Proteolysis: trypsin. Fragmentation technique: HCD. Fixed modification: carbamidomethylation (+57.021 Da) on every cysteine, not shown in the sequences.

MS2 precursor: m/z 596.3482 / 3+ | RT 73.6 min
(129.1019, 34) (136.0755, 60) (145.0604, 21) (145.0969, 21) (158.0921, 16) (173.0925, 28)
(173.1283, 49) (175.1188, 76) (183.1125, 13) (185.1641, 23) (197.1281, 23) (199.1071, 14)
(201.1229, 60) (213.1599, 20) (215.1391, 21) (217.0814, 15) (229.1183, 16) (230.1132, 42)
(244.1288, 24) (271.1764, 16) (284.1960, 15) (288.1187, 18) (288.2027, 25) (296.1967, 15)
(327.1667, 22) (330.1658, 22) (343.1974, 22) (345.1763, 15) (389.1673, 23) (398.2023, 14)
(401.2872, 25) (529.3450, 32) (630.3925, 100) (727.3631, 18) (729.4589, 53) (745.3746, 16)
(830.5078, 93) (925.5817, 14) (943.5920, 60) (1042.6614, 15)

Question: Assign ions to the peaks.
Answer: y1 +R (175.1188), y2 +L (288.2027), y3 +I (401.2872), y4 +Q (529.3450), y5 +T (630.3925), y6 +V (729.4589), y7 +T (830.5078), y8 +L (943.5920), y9 +V (1042.6614), b2 +SG (145.0604), b3 +V (244.1288), b4 +T (345.1763), b8 (745.3746), y1-NH3 (158.0921), y2-NH3 (271.1764), y8-H2O (925.5817), b4-H2O (327.1667), b5-H2O (398.2023), b8-H2O (727.3631), internal-TA-CO (145.0969), internal-TA (173.0925), internal-VT-CO (173.1283), internal-VT-H2O (183.1125), internal-LV-CO (185.1641), internal-LT-H2O (197.1281), internal-VT (201.1229), internal-LV (213.1599), internal-LT (215.1391), internal-TD (217.0814), internal-DL (229.1183), internal-TQ (230.1132), internal-ATD (288.1187), internal-TDL (330.1658), internal-TQI (343.1974), internal-TATD (389.1673)

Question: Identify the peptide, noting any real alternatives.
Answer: SGVTATDLVLTVTQILR - 0.99

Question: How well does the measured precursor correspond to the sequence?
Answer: The m/z should be 596.3473 in theory, so the error is +1.5 ppm.

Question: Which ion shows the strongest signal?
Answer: The signal at m/z 630.3925 corresponds to y5, namely the last 5 residues (TQILR), charge 1+.

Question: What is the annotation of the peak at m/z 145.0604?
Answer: m/z 145.0604 is assigned as b2, that is, the first 2 residues (SG), charge 1+.